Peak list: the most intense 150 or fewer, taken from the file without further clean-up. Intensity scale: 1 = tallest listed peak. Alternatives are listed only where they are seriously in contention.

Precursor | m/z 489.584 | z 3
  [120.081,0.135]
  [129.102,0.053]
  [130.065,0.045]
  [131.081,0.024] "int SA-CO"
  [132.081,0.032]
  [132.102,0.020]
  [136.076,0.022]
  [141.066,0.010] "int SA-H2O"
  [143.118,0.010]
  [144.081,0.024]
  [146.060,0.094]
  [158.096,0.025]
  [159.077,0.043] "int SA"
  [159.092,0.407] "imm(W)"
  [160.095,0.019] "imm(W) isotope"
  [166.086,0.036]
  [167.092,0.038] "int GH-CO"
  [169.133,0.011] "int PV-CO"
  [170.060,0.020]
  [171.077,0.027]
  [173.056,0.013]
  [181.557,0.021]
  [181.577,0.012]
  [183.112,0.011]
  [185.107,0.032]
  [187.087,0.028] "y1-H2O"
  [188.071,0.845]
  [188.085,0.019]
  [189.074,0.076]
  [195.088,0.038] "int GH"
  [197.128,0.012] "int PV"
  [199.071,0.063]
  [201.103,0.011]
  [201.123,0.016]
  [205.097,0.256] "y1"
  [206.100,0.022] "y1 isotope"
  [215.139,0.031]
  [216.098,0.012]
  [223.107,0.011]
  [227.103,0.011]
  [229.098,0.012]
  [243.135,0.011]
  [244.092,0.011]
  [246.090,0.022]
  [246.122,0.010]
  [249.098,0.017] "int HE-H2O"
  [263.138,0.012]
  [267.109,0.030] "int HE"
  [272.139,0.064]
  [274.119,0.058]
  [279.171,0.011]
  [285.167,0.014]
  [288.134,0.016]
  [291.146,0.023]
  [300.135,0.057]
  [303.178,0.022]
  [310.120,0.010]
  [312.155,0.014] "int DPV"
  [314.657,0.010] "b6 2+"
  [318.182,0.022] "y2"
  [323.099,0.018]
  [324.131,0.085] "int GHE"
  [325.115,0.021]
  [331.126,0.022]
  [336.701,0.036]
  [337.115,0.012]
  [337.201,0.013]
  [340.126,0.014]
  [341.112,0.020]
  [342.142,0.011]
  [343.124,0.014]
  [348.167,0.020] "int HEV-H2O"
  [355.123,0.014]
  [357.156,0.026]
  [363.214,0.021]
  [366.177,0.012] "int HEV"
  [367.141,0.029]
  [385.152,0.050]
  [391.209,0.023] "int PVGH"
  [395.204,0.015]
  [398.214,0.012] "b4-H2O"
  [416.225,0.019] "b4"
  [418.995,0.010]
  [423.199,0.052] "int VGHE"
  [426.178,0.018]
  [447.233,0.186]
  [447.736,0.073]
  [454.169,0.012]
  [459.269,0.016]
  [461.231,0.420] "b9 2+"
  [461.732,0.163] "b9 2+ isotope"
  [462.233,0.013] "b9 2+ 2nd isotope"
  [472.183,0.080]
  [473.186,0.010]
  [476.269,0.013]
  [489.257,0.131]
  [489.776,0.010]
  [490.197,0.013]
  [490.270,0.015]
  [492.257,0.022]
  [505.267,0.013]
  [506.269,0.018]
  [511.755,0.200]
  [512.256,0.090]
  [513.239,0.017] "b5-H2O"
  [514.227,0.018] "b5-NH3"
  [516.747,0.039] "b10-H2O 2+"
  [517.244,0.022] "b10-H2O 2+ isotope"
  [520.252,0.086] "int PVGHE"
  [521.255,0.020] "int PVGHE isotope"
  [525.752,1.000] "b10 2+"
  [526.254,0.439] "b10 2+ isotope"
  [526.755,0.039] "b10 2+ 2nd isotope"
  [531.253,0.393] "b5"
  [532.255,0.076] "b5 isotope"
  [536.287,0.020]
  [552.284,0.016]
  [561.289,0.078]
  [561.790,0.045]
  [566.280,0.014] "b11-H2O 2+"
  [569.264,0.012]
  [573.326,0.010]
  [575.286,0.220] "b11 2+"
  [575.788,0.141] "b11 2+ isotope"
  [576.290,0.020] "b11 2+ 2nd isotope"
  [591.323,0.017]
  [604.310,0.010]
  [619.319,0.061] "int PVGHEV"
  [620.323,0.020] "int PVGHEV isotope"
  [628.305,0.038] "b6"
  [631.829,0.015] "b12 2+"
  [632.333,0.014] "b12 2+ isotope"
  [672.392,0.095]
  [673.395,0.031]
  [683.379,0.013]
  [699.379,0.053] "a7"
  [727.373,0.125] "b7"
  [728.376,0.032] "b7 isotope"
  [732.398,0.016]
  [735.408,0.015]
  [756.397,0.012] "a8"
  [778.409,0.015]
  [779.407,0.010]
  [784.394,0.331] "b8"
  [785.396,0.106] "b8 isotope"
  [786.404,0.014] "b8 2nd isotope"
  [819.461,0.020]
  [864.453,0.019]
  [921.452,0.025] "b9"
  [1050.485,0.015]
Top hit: RSATDPVGHEVIW - confident, 99%
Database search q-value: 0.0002; From protein: F-box only protein 41 (FBXO41, Q8TF61); Protein's organism: Homo sapiens; Stretches of unproven order: R1-T4

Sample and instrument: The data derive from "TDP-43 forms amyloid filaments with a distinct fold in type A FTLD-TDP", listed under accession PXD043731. The sample material stems from Homo sapiens. Peptides were produced with chymotrypsin as the protease. Instrument: Orbitrap Eclipse, HCD.